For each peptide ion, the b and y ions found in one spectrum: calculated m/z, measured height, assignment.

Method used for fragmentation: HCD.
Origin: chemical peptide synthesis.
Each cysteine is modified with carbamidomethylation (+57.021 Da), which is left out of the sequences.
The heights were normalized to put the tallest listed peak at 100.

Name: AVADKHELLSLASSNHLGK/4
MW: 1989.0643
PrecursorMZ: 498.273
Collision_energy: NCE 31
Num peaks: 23
147.113 38 y1
171.113 57 b2
204.134 25 y2
242.150 8 b3
371.696 22 y7²⁺
407.214 28 y8²⁺
432.732 21 b8²⁺
463.756 18 y9²⁺
489.274 18 b9²⁺
507.272 21 y10²⁺
532.790 19 b10²⁺
563.814 19 y11²⁺
568.320 11 y5
583.648 9 y16³⁺
589.332 17 b11²⁺
607.327 100 y17³⁺
615.327 10 b18³⁺
640.350 24 y18³⁺
655.352 20 y6
742.384 66 y7
753.407 17 y14²⁺
813.421 59 y8
1013.537 12 y10

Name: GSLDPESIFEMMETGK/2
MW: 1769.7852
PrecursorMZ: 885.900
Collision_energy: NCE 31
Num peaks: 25
145.061 18 b2
147.113 5 y1
204.134 16 y2
258.145 10 b3
305.182 34 y3
373.172 27 b4
434.225 23 y4
470.225 4 b5
565.265 30 y5
599.267 6 b6
686.299 5 b7
696.305 36 y6
699.818 52 y12²⁺
757.331 1 y13²⁺
799.383 4 b8
825.348 36 y7
946.452 2 b9
972.417 93 y8
1075.494 1 b10
1085.501 29 y9
1172.533 63 y10
1206.535 1 b11
1301.575 25 y11
1398.628 100 y12
1513.655 15 y13

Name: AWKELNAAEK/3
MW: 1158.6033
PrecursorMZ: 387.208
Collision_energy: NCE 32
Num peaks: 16
147.113 100 y1
209.618 5 y4²⁺
258.124 18 b2
276.155 56 y2
347.193 71 y3
386.219 5 b3
418.230 74 y4
451.751 29 y8²⁺
515.261 47 b4
532.273 43 y5
544.790 7 y9²⁺
628.345 18 b5
645.357 47 y6
742.388 8 b6
774.399 84 y7
902.494 21 y8

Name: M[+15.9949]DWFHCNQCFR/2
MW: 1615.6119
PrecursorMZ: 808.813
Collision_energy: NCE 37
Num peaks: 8
175.119 43 y1
263.070 34 b2
449.149 24 b3
511.208 50 y7²⁺
724.320 39 y5
884.350 100 y6
1021.409 73 y7
1168.478 25 y8

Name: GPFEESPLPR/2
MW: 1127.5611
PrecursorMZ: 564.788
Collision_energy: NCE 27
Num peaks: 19
155.081 76 b2
175.119 5 y1
272.172 32 y2
285.174 1 y5²⁺
302.150 39 b3
385.256 4 y3
431.193 28 b4
482.309 69 y4
487.751 6 y8²⁺
536.277 35 y9²⁺
560.235 16 b5
569.341 100 y5
647.267 8 b6
698.383 92 y6
744.320 1 b7
827.426 78 y7
857.404 6 b8
954.457 1 b9
974.494 54 y8

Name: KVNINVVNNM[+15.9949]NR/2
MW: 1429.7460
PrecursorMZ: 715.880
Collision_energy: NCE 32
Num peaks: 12
175.119 100 y1
228.171 14 b2
342.214 17 b3
455.298 19 b4
664.283 38 y5
668.409 17 b6
763.352 56 y6
862.420 20 y7
976.463 67 y8
1089.547 22 y9
1203.590 51 y10
1302.658 18 y11

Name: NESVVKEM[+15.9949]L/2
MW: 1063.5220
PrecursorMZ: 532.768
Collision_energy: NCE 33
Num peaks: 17
132.102 9 y1
244.093 98 b2
279.137 16 y2
318.175 1 y5²⁺
331.125 21 b3
367.709 1 y6²⁺
408.180 15 y3
430.193 4 b4
467.221 2 b8²⁺
529.262 2 b5
536.275 95 y4
635.343 100 y5
734.412 35 y6
786.399 4 b7
821.444 77 y7
933.435 2 b8
950.486 3 y8

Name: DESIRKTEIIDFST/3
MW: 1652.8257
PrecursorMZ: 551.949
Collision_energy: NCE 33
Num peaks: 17
120.066 100 y1
207.098 14 y2
245.077 26 b2
332.109 6 b3
415.722 3 b7²⁺
480.243 14 b8²⁺
536.785 20 b9²⁺
593.327 14 b10²⁺
601.294 6 b5
650.841 67 b11²⁺
695.361 2 y6
724.375 13 b12²⁺
729.389 9 b6
830.437 2 b7
959.479 6 b8
1072.563 4 b9
1300.674 2 b11

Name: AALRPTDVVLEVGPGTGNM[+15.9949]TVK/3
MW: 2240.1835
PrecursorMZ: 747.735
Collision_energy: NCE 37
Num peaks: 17
147.113 10 y1
412.267 8 b4
412.735 13 b8²⁺
460.729 20 y9²⁺
462.269 9 b9²⁺
489.240 3 y10²⁺
665.329 9 y6
725.394 52 b7
766.376 4 y7
823.398 16 y8
824.462 67 b8
920.451 30 y9
923.531 100 b9
977.472 23 y10
1036.615 22 b10
1165.658 51 b11
1321.747 11 b13